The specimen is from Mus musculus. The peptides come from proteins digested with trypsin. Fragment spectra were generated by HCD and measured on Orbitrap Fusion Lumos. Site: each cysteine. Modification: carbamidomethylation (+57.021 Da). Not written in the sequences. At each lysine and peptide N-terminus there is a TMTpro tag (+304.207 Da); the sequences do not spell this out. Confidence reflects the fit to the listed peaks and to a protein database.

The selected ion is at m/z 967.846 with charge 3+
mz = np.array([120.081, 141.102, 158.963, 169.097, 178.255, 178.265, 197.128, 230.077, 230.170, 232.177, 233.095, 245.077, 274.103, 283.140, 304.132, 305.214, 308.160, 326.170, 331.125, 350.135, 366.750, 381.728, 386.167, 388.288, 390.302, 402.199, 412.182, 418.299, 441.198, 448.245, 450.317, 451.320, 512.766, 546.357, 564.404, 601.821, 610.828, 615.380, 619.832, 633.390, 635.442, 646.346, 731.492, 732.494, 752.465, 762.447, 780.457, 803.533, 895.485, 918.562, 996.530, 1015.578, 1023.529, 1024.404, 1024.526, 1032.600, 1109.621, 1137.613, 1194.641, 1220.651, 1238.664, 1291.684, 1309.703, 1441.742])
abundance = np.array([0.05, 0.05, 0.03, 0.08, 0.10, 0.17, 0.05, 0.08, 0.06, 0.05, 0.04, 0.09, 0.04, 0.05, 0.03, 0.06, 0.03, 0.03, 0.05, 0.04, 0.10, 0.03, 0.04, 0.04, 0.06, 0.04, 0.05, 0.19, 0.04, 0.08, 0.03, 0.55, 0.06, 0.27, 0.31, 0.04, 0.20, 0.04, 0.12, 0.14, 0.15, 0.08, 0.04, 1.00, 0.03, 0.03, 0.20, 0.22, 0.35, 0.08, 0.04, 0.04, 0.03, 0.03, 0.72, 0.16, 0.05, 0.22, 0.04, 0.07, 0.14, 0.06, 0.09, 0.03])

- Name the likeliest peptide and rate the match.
  LQSFDEITAMTGDGVNDAPALK, probability 0.99

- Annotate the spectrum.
  imm. F 120.081, int(AP-CO) 141.102, int(AP) 169.097, int(ND) 230.077, int(MT) 233.095, int(DE) 245.077, int(TGD) 274.103, int(TAM) 304.132, intact tag 305.214, int(TGDG) 331.125, int(SFD) 350.135, y4^2 366.750, int(DGVN) 386.167, a1 390.302, b1 418.299, y1 451.320, b2 546.357, y2 564.404, b3-H2O 615.380, b3 633.390, y3 635.442, y4 732.494, a4 752.465, b4-H2O 762.447, b4 780.457, y5 803.533, b5 895.485, y6 918.562, a6 996.530, y7-NH3 1015.578, b6 1024.526, y7 1032.600, a7 1109.621, b7 1137.613, b8-H2O 1220.651, b8 1238.664, b9-H2O 1291.684, b9 1309.703

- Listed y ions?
  y1, y2, y3, y4, y5, y6 and y7.

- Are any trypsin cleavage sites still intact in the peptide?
  No, none.

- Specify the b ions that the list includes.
  b1, b2, b3, b4, b5, b6, b7, b8 and b9.

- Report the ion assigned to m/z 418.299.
  Identity of m/z 418.299: b1 - the first residue (L), charge 1+.